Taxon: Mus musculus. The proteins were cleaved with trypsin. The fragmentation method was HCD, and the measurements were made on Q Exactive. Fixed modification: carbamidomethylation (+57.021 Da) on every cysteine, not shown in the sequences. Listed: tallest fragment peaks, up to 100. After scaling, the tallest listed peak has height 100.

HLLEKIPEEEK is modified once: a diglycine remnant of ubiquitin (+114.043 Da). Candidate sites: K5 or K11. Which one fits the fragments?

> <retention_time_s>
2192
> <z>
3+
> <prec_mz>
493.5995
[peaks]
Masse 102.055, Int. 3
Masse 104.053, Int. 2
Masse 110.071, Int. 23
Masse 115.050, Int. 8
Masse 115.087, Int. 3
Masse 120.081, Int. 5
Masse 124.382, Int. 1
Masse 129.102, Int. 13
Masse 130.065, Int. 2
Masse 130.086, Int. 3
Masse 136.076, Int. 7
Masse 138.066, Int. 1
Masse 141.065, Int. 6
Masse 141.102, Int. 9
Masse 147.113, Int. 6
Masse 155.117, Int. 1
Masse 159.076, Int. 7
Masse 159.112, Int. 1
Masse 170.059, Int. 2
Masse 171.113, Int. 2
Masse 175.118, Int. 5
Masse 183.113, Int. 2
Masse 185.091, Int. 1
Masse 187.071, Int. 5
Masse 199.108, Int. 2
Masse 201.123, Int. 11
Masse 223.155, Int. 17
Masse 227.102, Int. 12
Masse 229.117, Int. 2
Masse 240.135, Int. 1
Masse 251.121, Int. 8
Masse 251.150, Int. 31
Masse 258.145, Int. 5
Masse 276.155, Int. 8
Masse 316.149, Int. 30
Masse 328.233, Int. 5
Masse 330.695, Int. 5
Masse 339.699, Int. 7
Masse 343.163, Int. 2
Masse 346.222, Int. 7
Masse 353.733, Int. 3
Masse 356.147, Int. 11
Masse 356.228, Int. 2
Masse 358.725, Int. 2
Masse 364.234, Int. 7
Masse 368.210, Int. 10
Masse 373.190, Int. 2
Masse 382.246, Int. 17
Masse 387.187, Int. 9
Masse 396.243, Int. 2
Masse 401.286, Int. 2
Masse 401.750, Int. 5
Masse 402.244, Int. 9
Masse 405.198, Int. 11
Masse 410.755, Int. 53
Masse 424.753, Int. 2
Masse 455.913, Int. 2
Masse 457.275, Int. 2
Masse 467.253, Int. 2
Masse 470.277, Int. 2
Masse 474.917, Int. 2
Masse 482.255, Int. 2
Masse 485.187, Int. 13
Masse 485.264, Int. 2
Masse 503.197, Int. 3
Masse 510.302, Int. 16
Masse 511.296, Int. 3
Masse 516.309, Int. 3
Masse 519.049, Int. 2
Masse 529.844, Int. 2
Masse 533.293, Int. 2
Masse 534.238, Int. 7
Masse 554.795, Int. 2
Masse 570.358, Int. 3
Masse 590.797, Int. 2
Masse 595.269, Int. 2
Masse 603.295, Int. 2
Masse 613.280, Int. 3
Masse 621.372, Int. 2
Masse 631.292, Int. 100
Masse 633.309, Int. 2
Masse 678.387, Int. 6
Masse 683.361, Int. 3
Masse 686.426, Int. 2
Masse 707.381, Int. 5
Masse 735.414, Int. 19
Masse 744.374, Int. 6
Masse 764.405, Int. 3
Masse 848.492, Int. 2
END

The signal assigned to y5^2+ at 316.149, y5 at 631.292 and b5 at 735.414 is compatible with K5 and not with K11. Site = K5; peptide = HLLEK[GG]IPEEEK.

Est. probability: 99%
Fragment annotation: 102.055 (imm E), 110.071 (imm H), 129.102 (y1-H2O), 130.086 (y1-NH3), 147.113 (y1), 199.108 (internal PE-CO), 223.155 (a2), 227.102 (internal PE), 251.150 (b2), 258.145 (y2-H2O), 276.155 (y2), 316.149 (y5^2+), 328.233 (internal K[GG]I-CO), 346.222 (b3-H2O), 356.147 (internal PEE), 356.228 (internal K[GG]I), 364.234 (b3), 368.210 (b5^2+), 387.187 (y3-H2O), 405.198 (y3), 424.753 (b6^2+), 485.187 (internal PEEE), 534.238 (y4), 613.280 (y5-H2O), 631.292 (y5), 735.414 (b5), 744.374 (y6), 848.492 (b6)